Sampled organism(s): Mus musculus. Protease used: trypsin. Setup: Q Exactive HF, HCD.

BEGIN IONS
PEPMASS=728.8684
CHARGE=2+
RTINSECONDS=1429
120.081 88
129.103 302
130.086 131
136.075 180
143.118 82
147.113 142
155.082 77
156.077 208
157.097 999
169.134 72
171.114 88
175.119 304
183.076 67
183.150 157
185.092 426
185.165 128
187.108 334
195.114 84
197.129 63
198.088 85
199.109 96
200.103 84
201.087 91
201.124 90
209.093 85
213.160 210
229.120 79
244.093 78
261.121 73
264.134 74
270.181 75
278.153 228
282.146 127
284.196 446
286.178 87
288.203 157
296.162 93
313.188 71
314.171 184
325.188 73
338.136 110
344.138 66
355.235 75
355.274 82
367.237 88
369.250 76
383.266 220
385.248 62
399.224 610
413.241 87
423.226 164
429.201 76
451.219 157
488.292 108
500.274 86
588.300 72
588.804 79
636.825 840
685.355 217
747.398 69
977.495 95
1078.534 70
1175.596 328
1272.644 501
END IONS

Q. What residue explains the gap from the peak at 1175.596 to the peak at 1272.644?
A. The difference is 97.048, which corresponds to proline (P), residue mass 97.053.

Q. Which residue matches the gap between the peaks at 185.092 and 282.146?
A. A difference of 97.054 is observed; it matches proline (P), residue mass 97.053.

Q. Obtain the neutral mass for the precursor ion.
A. 1455.722 Da, found by subtracting 1.00728 from the m/z and multiplying the difference by 2.

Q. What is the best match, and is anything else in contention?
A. SPPPTTEEVAATTR, very strong, 99%

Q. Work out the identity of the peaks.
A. 157.097: a(2), 636.825: y(12)^2, 1272.644: y(12), 185.092: b(2), 1175.596: y(11), 175.119: y(1), 278.153: internal PPT-18, 685.355: y(13)^2, 282.146: b(3), 977.495: y(9), 296.162: internal PPT, 588.804: y(11)^2 13C, 429.201: internal PTTE, 264.134: b(3)-18, 588.300: y(11)^2, 1078.534: y(10), 747.398: y(7)

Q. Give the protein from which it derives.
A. Sodium/glucose cotransporter 2 (Slc5a2, Q923I7), residues 623 to 636.

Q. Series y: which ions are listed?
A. y1, y7, y9, y10, y11, y12 and y13.